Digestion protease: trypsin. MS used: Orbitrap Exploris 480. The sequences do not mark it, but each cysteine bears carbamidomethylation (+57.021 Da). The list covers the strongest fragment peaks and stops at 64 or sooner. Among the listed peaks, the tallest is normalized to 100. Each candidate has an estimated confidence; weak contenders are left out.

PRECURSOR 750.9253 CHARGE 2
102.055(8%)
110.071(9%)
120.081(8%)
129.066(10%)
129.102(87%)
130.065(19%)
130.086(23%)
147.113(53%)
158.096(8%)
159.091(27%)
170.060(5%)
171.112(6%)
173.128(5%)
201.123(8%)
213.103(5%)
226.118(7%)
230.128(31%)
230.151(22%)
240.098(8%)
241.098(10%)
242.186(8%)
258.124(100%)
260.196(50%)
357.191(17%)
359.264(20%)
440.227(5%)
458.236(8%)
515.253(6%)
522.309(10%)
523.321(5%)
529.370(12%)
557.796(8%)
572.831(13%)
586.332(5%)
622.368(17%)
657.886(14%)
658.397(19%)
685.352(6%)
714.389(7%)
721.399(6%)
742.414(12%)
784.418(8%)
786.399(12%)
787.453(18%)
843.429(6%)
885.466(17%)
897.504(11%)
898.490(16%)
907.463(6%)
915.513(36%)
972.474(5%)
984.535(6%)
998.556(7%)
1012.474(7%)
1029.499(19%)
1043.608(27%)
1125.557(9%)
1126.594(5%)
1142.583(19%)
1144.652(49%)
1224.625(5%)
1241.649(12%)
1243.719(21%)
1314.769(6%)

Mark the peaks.
m/z 147.113: y1 +K
m/z 260.196: y2 +L
m/z 359.264: y3 +V
m/z 529.370: y5 +GI
m/z 787.453: y7 +EE
m/z 915.513: y8 +Q
m/z 1043.608: y9 +K
m/z 522.309: y9(2+)
m/z 1144.652: y10 +T
m/z 572.831: y10(2+)
m/z 1243.719: y11 +V
m/z 622.368: y11(2+)
m/z 1314.769: y12 +A
m/z 657.886: y12(2+)
m/z 258.124: b2 +WA
m/z 357.191: b3 +V
m/z 458.236: b4 +T
m/z 586.332: b5 +K
m/z 714.389: b6 +Q
m/z 843.429: b7 +E
m/z 972.474: b8 +E
m/z 1029.499: b9 +G
m/z 515.253: b9(2+)
m/z 1142.583: b10 +I
m/z 1241.649: b11 +V
m/z 129.102: y1-H2O
m/z 130.086: y1-NH3
m/z 242.186: y2-H2O
m/z 897.504: y8-H2O
m/z 898.490: y8-NH3
m/z 440.227: b4-H2O
m/z 1012.474: b9-NH3
m/z 1125.557: b10-NH3
m/z 1224.625: b11-NH3
m/z 230.128: a2
m/z 742.414: precursor-NH3(2+)
m/z 171.112: AV internal
m/z 173.128: VT-CO internal
m/z 201.123: VT internal
m/z 230.151: TK internal
m/z 102.055: immonium E
m/z 159.091: immonium W

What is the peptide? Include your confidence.
WAVTKQEEGIVLK
How sure: 99%
Lower-ranked matches: -

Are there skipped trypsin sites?
n = 1; after K5.